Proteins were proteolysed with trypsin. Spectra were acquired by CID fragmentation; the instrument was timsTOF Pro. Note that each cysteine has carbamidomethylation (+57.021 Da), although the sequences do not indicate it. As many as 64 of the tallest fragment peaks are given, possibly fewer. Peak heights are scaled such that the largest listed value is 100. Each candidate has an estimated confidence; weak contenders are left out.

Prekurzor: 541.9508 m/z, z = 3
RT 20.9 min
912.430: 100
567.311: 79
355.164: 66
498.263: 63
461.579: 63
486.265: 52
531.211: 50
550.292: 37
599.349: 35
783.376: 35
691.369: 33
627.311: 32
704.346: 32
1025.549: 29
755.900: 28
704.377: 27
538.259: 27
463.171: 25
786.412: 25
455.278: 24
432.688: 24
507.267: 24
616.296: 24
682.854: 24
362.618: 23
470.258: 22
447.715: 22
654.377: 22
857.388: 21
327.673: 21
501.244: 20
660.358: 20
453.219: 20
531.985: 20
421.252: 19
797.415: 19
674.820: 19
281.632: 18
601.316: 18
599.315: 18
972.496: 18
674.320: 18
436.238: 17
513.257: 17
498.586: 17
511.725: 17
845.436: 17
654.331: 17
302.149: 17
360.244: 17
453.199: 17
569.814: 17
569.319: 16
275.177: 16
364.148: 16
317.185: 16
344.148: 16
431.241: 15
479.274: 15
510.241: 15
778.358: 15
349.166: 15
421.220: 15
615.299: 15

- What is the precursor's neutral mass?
  With 1.00728 as the proton mass, (m/z − 1.00728) × 3 = 1622.831 Da.

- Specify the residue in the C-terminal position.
  Arginine, symbol R.

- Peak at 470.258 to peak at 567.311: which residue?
  The distance between the peaks is 97.053, which fits the residue mass of proline (P), 97.053.

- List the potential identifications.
  LEKDLIEESPHSAR - 0.99

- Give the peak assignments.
  470.258	y4
567.311	y5
654.331	y6
327.673	y6^2
783.376	y7
912.430	y8
513.257	y9^2
569.814	y10^2
627.311	y11^2
691.369	y12^2
755.900	y13^2
486.265	b4
599.349	b5
453.219	y4-NH3
447.715	y8-H2O^2
682.854	y12-NH3^2

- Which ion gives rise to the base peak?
  It is y8 at m/z 912.430: the last 8 residues (EESPHSAR), charge 1+.